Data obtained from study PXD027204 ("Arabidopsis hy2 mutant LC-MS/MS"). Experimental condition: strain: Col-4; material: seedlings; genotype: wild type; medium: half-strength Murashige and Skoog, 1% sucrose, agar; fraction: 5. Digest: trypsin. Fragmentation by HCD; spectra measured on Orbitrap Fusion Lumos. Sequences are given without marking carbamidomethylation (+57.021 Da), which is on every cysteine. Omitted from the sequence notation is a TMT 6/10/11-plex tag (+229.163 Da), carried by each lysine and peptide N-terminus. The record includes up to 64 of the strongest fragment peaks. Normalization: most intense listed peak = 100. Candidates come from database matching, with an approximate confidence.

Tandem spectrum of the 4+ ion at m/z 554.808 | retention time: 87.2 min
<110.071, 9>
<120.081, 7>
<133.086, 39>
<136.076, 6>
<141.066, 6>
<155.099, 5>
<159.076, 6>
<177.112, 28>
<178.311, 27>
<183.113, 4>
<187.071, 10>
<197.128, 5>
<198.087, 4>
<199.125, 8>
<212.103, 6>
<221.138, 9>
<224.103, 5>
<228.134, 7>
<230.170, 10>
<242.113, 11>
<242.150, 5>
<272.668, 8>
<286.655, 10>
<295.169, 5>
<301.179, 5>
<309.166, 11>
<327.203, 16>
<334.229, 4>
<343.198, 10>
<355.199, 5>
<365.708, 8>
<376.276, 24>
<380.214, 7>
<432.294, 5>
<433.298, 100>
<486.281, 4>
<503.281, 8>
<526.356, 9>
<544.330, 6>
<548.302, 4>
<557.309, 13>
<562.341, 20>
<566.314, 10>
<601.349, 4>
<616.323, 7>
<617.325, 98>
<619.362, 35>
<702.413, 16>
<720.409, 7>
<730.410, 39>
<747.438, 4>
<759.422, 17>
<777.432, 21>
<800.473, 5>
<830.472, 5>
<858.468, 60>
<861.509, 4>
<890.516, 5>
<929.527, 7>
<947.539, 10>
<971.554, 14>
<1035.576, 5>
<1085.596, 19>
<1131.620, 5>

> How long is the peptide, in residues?
It contains 17 residues.

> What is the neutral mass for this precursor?
First m/z − 1.00728, then × 4: 2215.203 Da.

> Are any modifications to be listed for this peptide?
No, none to report.

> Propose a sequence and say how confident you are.
SWNIQINPSGLGTGEGK [very strong, 99%]

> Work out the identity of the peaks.
141.066 → int(GT-H2O)
159.076 → int(GT)
187.071 → int(GE)
212.103 → int(NP)
224.103 → int(PSG-H2O)
228.134 → int(NI)
230.170 → whole tag
242.113 → int(PSG)
242.150 → int(IQ)
272.668 → y_3-H2O^2
301.179 → y_4-H2O^2
355.199 → int(PSGL)
376.276 → y_1
380.214 → y_6-H2O^2
433.298 → y_2
503.281 → b_2
544.330 → y_3-H2O
557.309 → y_10-H2O^2
562.341 → y_3
566.314 → y_10^2
601.349 → y_4-H2O
617.325 → b_3
619.362 → y_4
702.413 → a_4
720.409 → y_5
730.410 → b_4
759.422 → y_6-H2O
777.432 → y_6
830.472 → a_5
858.468 → b_5
890.516 → y_7
929.527 → y_8-H2O
947.539 → y_8
971.554 → b_6
1085.596 → b_7
1131.620 → y_10

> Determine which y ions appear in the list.
y1, y2, y3, y4, y5, y6, y7, y8 and y10.

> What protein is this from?
MATH domain-containing protein (At3g20370, A0A384KW99), residues 267 to 283.

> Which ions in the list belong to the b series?
b2, b3, b4, b5, b6 and b7.